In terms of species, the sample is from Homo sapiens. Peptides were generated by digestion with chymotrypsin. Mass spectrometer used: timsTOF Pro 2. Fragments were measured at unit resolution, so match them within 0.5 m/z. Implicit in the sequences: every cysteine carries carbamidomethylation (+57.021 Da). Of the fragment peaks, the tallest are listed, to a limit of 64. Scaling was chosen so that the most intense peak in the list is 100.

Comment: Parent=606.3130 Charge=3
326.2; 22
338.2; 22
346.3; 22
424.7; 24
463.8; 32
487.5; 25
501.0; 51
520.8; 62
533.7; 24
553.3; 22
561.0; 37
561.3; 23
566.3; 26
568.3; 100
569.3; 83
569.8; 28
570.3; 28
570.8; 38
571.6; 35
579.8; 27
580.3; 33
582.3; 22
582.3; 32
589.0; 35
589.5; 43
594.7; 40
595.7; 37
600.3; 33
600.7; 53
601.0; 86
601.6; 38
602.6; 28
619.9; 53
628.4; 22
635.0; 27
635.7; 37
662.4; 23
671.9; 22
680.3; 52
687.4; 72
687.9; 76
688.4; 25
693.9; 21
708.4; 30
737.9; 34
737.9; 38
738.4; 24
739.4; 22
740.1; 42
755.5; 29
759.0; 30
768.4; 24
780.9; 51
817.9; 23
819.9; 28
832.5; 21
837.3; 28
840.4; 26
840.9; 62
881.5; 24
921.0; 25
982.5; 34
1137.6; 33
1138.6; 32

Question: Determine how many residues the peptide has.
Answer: Residue count: 17.

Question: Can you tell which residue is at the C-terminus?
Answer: Histidine (H).

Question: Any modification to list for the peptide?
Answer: No, none to report.

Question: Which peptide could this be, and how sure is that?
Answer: DNITHVPGGGNKKIETH, 99%

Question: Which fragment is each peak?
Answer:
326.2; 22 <b3-NH3>
338.2; 22 <?>
346.3; 22 <?>
424.7; 24 <?>
463.8; 32 <y8 2+>
487.5; 25 <?>
501.0; 51 <?>
520.8; 62 <y10 2+>
533.7; 24 <?>
553.3; 22 <a5>
561.0; 37 <?>
561.3; 23 <?>
566.3; 26 <?>
568.3; 100 <y16 3+>
569.3; 83 <?>
569.8; 28 <?>
570.3; 28 <?>
570.8; 38 <?>
571.6; 35 <?>
579.8; 27 <?>
580.3; 33 <?>
582.3; 22 <?>
582.3; 32 <?>
589.0; 35 <?>
589.5; 43 <?>
594.7; 40 <?>
595.7; 37 <?>
600.3; 33 <?>
600.7; 53 <precursor-H2O 3+>
601.0; 86 <?>
601.6; 38 <?>
602.6; 28 <?>
619.9; 53 <?>
628.4; 22 <?>
635.0; 27 <?>
635.7; 37 <?>
662.4; 23 <b6-H2O>
671.9; 22 <?>
680.3; 52 <b6>
687.4; 72 <y13 2+>
687.9; 76 <?>
688.4; 25 <?>
693.9; 21 <?>
708.4; 30 <?>
737.9; 34 <?>
737.9; 38 <y14 2+>
738.4; 24 <?>
739.4; 22 <?>
740.1; 42 <?>
755.5; 29 <y6>
759.0; 30 <?>
768.4; 24 <?>
780.9; 51 <b15 2+>
817.9; 23 <?>
819.9; 28 <?>
832.5; 21 <?>
837.3; 28 <?>
840.4; 26 <?>
840.9; 62 <?>
881.5; 24 <?>
921.0; 25 <?>
982.5; 34 <?>
1137.6; 33 <y11>
1138.6; 32 <?>

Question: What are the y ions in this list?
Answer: y6, y8, y10, y11, y13, y14 and y16.